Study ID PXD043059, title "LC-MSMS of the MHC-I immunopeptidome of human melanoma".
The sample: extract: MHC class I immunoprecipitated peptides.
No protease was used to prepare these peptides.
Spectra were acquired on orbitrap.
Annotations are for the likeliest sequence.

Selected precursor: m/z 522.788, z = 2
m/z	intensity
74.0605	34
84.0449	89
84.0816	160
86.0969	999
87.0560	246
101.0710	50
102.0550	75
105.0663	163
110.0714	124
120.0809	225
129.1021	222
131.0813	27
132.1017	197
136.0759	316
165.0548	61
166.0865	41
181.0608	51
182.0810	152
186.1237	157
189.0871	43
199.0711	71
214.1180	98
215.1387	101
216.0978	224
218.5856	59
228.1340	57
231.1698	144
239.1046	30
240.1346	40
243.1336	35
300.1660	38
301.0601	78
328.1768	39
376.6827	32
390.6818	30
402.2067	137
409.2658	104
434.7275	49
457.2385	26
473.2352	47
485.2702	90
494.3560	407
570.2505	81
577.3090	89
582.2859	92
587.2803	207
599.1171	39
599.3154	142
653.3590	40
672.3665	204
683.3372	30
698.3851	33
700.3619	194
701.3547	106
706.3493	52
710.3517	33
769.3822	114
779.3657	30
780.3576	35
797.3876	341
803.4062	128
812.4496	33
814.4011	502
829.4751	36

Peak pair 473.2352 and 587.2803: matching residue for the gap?
The interval measures 114.0451 and matches asparagine (N), residue mass 114.0429.

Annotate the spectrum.
y1+ at 132.1017 | y2+ at 231.1698 | y7+ at 829.4751 | b2+ at 216.0978 | b4+ at 473.2352 | b5+ at 587.2803 | b6+ at 700.3619 | b7+ at 814.4011 | b8++ at 457.2385 | y7-NH3+ at 812.4496 | b2-NH3+ at 199.0711 | b5-NH3+ at 570.2505 | b6-NH3+ at 683.3372 | a6+ at 672.3665 | int. KENI at 485.2702 | imm(E-H2O) at 84.0449 | imm(K-NH3) at 84.0816 | imm(L/I) at 86.0969 | imm(N) at 87.0560 | imm(Q) at 101.0710 | imm(E) at 102.0550

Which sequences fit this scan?
SQKENINVL
Probability correct: 99%
Competing matches: none

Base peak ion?
m/z 86.0969 is labelled imm(L/I), which refers to the immonium ion of leucine or isoleucine.